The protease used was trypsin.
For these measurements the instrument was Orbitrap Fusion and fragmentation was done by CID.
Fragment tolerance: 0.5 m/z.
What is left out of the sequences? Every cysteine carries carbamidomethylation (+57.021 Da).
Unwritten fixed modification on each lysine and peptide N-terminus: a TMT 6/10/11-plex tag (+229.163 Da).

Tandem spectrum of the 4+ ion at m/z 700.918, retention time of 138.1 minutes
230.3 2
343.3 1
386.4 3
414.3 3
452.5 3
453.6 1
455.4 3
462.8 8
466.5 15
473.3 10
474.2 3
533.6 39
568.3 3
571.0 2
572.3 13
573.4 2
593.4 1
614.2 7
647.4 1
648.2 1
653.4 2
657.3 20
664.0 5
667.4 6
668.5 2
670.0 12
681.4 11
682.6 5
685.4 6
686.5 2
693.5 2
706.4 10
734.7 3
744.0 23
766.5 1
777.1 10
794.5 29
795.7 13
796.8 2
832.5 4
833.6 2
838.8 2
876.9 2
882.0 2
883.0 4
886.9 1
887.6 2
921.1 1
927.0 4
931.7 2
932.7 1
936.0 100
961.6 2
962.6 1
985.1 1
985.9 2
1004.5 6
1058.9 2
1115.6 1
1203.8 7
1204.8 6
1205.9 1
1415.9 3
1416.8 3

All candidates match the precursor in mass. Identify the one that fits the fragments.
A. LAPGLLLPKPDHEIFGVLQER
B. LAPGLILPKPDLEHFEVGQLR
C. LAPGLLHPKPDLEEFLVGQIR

Answer: C
Totals of matched b and y ions: 12 for A, 17 for B and 32 for C.

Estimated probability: 99%
Fragment matches: 473.3 y4+, 572.3 y5+, 685.4 y6+, 832.5 y7+, 961.6 y8+, 1203.8 y10+, 1415.9 y12+, 936.0 y14++, 1004.5 y15++, 670.0 y15+++, 414.3 b2+, 568.3 b4+, 681.4 b5+, 794.5 b6+, 931.7 b7+, 466.5 b7++, 533.6 b11+++, 657.3 b14+++, 706.4 b15+++, 744.0 b16+++, 777.1 b17+++, 667.4 y6-H2O+, 386.4 a2+, 474.2 y4+ isotope, 573.4 y5+ isotope, 668.5 y6-H2O+ isotope, 686.5 y6+ isotope, 795.7 b6+ isotope, 833.6 y7+ isotope, 932.7 b7+ isotope, 962.6 y8+ isotope, 1204.8 y10+ isotope, 1416.8 y12+ isotope